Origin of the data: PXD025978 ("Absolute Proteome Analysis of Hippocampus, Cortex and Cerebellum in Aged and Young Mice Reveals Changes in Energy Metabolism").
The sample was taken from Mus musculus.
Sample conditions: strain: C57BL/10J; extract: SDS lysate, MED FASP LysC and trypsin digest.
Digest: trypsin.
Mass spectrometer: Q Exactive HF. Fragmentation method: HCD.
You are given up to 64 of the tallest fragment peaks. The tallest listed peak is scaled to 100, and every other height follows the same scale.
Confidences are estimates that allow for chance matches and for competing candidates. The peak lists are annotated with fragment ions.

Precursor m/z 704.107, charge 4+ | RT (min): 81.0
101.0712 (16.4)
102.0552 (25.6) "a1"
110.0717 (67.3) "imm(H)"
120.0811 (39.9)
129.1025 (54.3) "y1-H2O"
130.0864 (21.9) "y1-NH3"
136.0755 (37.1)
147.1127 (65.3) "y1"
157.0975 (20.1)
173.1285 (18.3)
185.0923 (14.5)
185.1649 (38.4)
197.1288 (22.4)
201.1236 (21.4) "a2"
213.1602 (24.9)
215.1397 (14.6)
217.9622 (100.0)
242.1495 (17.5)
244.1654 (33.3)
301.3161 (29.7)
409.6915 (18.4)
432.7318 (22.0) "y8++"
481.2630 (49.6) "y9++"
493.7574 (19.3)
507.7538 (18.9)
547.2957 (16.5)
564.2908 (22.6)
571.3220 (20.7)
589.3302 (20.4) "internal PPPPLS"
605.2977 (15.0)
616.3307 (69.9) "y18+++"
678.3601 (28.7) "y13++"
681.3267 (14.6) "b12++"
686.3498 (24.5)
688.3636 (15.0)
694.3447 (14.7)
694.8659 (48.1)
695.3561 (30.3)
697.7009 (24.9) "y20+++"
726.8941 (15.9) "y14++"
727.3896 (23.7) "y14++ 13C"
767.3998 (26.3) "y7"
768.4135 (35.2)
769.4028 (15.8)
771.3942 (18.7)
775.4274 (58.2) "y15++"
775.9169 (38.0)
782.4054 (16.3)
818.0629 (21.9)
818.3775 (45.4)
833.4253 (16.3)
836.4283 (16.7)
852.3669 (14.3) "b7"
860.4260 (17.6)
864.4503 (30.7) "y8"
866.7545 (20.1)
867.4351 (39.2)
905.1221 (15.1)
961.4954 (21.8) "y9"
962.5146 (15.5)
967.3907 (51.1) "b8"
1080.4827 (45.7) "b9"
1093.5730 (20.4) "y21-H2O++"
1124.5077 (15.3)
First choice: EVHDELEDLPSPPPPLSPPPTTSPHK (highly likely)
Modifications: none
Molecular formula: C126H193N31O42
Intensity explained: 43%
Bonds covered: 11 of 25
Source protein: Gephyrin (Gphn, Q8BUV3)
Residues: 178-203
Species: Mus musculus
Precursor neutral mass: 2812.399 Da